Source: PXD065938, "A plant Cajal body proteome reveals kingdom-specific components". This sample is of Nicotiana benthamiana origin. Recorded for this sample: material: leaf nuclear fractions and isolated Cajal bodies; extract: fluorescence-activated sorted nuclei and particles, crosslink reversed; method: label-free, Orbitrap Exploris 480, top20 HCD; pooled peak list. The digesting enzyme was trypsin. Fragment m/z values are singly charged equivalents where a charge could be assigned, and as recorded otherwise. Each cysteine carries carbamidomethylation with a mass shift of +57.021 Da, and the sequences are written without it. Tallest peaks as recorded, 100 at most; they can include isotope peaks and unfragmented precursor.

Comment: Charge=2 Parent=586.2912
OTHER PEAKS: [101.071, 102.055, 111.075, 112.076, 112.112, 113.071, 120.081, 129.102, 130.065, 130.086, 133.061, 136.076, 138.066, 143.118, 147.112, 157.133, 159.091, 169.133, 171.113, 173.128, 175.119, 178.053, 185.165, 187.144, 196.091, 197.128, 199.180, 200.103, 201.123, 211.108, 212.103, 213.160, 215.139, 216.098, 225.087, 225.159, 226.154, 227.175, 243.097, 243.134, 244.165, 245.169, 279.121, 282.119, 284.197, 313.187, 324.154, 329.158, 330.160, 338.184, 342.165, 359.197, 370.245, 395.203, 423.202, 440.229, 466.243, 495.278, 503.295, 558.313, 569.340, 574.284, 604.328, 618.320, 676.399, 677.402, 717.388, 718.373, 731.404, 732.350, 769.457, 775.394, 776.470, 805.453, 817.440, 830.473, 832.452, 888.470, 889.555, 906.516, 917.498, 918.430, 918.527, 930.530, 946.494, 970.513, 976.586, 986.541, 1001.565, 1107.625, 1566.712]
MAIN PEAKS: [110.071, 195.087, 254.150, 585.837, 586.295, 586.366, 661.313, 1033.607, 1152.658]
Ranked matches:
1. (+26)-LNWASPGSGEK | favoured
What each peak is:
147.112 → y1
574.284 → y6
661.313 → y7
732.350 → y8
918.430 → y9
254.150 → b2
440.229 → b3
129.102 → y1-H2O
130.086 → y1-NH3
423.202 → b3-NH3
112.112 → a1
226.154 → a2
102.055 → immonium E
159.091 → immonium W